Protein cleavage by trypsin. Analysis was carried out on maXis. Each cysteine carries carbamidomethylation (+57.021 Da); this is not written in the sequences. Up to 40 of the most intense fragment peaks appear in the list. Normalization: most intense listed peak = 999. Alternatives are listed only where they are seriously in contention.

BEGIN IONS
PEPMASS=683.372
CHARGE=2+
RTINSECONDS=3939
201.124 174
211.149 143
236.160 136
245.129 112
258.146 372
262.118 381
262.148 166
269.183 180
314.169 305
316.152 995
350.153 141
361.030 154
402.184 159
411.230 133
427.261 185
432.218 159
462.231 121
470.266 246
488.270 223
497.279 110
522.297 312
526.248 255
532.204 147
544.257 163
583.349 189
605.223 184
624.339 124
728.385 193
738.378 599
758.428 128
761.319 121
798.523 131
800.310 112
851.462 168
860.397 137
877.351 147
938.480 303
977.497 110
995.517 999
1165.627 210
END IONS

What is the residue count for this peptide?
13 residues in total.

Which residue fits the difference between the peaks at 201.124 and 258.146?
The interval measures 57.022 and matches glycine (G), residue mass 57.021.

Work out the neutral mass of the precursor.
A neutral mass of 1364.729 Da follows from (m/z − 1.00728) × 2.

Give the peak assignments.
y2+ 262.15 | y4+ 522.30 | y6+ 738.38 | y7+ 851.46 | y8+ 938.48 | y9+ 995.52 | y11+ 1165.63 | b2+ 201.12 | b3+ 258.15 | y2-NH3+ 245.13 | y9-H2O+ 977.50 | b6-H2O+ 497.28

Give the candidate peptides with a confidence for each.
SLGLGSISEFLSR, confident, 99%

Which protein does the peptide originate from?
DExH-box ATP-dependent RNA helicase DExH3 (At1g48650, F4HYJ7), residues 736 to 748 (not unique: other genes encoding it, 2).

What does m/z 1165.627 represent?
m/z 1165.627 is y11+: the last 11 residues (GLGSISEFLSR), charge 1+.

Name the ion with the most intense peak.
At m/z 995.517 the ion is y9+, which denotes the last 9 residues (GSISEFLSR), charge 1+.

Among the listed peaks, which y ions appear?
y2, y4, y6, y7, y8, y9 and y11.